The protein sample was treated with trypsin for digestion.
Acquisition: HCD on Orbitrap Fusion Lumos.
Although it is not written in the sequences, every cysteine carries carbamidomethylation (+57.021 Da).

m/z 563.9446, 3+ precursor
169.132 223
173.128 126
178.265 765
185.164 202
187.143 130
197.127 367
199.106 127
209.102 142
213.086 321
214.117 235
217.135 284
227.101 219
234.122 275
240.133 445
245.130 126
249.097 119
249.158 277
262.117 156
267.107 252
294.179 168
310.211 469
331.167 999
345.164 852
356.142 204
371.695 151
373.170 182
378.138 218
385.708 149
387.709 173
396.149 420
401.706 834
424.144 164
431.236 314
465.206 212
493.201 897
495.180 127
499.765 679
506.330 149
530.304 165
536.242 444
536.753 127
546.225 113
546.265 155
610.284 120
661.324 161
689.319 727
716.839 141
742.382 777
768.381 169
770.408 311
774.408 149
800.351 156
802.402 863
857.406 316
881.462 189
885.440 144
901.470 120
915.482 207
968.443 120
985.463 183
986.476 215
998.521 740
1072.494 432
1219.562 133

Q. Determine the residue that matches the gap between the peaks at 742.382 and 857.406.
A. A difference of 115.024 is observed; it matches aspartate (D), residue mass 115.027.

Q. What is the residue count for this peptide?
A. 15 residues.

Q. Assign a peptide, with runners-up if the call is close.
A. GSIVNFSQDPDVHFK
Confidence in the match: 0.99

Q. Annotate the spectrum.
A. 240.133 b3-H2O | 294.179 y2 | 371.695 y6++ | 431.236 y3 | 530.304 y4 | 536.753 y9++ | 610.284 y10++ | 716.839 y12++ | 742.382 y6 | 857.406 y7 | 968.443 y8-NH3 | 985.463 y8 | 1072.494 y9 | 1219.562 y10

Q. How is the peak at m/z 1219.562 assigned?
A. m/z 1219.562 = y10; the last 10 residues (FSQDPDVHFK), charge 1+.

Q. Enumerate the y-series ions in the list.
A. y2, y3, y4, y6, y7, y8, y9, y10 and y12.

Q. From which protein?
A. Clathrin heavy chain (CLTC, A0A096P4W8, Papio anubis), residues 720 to 734.